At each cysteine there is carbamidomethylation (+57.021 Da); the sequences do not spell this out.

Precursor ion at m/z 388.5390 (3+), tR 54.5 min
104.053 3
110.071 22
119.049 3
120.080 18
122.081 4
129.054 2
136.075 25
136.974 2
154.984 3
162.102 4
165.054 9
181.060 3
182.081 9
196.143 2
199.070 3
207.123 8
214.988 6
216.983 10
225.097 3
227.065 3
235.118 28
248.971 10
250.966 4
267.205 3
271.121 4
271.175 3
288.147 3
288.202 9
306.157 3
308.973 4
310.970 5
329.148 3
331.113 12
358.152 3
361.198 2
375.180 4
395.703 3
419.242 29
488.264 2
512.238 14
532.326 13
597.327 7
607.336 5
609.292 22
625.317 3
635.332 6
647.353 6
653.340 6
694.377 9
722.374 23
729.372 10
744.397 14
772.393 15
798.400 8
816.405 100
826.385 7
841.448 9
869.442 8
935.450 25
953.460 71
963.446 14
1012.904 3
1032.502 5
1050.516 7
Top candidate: LPHSMRIFY
Probability correct: 0.99
Modified residues: none | Molecular formula: C55H82N14O12S | Calculated monoisotopic mass: 1162.5957 Da | Error: -0.5 ppm | Backbone bonds with an ion: 7 of 8 | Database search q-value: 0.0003 | Protein: Pseudouridylate synthase PUS7L (PUS7L, Q9H0K6) | Location: 522-530 | Observed mass: 1162.595 Da | Order not shown by the fragments: M5-R6
Assigned peaks:
* 104.05 = Imm-M
* 110.07 = Imm-H
* 120.08 = Imm-F
* 136.08 = Imm-Y
* 182.08 = y1
* 207.12 = internal PH-CO
* 225.10 = internal HS
* 235.12 = internal PH
* 288.15 = internal MR
* 329.15 = y2
* 375.18 = internal SMR
* 488.26 = internal SMRI
* 512.24 = internal HSMR
* 609.29 = internal PHSMR
* 694.38 = a6
* 722.37 = b6
* 729.37 = y5
* 798.40 = y6-H2O
* 816.41 = y6
* 935.45 = y7-H2O
* 953.46 = y7
* 1032.50 = y8-H2O
* 1050.52 = y8

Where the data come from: The analysis was done without digesting the sample with a protease. Recorded on Orbitrap Fusion Lumos.